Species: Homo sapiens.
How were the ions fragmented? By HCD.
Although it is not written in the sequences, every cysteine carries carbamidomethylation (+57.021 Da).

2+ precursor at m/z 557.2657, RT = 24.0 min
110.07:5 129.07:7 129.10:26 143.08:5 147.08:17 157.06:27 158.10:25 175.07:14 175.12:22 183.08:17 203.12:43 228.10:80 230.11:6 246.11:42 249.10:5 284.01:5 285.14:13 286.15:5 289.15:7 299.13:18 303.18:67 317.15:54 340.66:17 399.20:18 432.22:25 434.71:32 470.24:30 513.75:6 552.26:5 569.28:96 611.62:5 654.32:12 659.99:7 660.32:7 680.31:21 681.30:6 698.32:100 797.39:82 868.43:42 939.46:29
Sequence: SSAAVEHEQR (0.99)
Mods: none | Calculated mass: 1112.5210 Da | Mass error: -3.8 ppm | Organism: Homo sapiens | Measured neutral mass: 1112.517 Da | Order taken from the database: none
Fragment matches:
- immonium H, 110.07
- internal AA, 143.08
- a2, 147.08
- b2-H2O, 157.06
- b2, 175.07
- y1, 175.12
- b3-H2O, 228.10
- internal SAA, 230.11
- b3, 246.11
- y2-NH3, 286.15
- a4, 289.15
- b4-H2O, 299.13
- y2, 303.18
- b4, 317.15
- y5-H2O++, 340.66
- y6++, 399.20
- y3, 432.22
- y7++, 434.71
- y8++, 470.24
- y9++, 513.75
- y4-NH3, 552.26
- y4, 569.28
- y5-H2O, 680.31
- y5, 698.32
- y6, 797.39
- y7, 868.43
- y8, 939.46